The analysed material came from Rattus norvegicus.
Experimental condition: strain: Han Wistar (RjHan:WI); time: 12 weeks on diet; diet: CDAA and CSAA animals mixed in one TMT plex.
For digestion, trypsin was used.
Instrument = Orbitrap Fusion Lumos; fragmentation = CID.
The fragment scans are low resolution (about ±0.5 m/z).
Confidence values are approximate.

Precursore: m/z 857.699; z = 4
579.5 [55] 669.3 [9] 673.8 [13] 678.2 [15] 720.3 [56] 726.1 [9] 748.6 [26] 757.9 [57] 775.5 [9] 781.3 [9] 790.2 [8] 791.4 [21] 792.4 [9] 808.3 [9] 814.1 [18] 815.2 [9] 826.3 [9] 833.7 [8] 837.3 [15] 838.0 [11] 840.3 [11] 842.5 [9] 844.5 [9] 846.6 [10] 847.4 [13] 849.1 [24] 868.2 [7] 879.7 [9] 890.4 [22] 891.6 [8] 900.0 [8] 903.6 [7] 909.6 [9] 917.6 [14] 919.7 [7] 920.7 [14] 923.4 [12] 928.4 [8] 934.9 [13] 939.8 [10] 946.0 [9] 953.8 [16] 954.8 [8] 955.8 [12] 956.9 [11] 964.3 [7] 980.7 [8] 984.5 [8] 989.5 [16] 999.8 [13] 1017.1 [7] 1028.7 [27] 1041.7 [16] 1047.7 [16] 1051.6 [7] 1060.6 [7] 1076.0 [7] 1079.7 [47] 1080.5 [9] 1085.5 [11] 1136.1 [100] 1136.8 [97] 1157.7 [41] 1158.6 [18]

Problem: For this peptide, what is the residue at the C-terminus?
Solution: That is arginine (R).

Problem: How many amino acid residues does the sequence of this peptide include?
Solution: Residue count: 29.

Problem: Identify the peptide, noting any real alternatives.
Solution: [TMT6plex]-AYYHLLEQVAPRGDEEGIPAVVIDMSGLR [0.99]

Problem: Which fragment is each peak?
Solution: y11^2+ = 579.5 | b9^2+ = 673.8 | y6 = 678.2 | b11^2+ or b18^3+ = 757.9 | y7 = 791.4 | y7 isotope = 792.4 | y17^2+ = 879.7 | y8 = 890.4 | y8 isotope = 891.6 | y9 = 989.5 | y20^2+ = 1041.7 | y10 = 1060.6 | b17^2+ = 1079.7 | b18^2+ = 1136.1 | y11 = 1157.7 | y11 isotope = 1158.6